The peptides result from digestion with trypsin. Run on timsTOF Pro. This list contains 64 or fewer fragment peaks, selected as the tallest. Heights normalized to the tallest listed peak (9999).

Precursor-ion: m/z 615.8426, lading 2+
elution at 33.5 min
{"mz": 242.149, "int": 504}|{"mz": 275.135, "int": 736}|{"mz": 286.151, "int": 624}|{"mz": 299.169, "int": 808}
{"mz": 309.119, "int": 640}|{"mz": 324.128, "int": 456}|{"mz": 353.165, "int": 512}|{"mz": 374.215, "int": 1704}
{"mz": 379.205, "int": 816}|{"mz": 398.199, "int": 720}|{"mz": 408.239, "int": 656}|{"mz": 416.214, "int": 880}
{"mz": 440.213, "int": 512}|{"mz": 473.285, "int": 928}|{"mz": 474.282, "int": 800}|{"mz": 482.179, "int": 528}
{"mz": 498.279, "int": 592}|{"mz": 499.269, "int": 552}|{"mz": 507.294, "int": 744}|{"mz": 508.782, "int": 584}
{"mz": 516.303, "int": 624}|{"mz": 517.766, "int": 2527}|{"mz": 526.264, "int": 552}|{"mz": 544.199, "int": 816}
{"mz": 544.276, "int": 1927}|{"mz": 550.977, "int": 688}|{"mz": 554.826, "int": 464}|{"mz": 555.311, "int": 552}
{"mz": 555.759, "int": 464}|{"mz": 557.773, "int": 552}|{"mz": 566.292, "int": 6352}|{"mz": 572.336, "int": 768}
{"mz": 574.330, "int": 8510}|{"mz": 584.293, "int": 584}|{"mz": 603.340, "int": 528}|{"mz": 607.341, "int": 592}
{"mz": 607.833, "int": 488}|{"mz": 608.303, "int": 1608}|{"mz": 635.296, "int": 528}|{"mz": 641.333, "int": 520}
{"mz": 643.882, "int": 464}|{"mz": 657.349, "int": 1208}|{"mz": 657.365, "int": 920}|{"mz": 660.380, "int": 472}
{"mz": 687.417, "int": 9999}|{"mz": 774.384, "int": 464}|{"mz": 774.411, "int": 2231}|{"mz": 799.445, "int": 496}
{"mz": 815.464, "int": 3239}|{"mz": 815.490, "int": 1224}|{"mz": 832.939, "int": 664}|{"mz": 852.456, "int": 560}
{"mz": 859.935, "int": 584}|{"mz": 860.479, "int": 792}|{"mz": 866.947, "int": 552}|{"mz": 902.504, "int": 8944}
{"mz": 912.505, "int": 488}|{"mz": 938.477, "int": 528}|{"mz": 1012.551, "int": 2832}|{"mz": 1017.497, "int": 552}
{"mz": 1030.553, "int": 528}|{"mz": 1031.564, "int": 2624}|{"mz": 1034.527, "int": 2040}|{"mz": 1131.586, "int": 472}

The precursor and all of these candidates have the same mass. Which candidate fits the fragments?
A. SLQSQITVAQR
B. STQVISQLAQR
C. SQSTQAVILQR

A. In terms of matched b and y ions, the counts are 12 for A, 5 for B and 1 for C.

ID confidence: confident
Explained peaks: 687.417 [y6]; 902.504 [y8]; 574.330 [y5]; 815.464 [y7]; 1012.551 [y9-H2O]; 544.276 [b5]; 374.215 [y3]; 657.349 [b6]; 473.285 [y4]; 416.214 [b4]; 299.169 [internal VAQ]; 572.336 [y10++]; 398.199 [b4-H2O]; 408.239 [y7++]; 286.151 [y2-NH3]; 607.341 [parent-NH3++]; 526.264 [b5-H2O]; 1030.553 [y9]; 242.149 [internal LQ]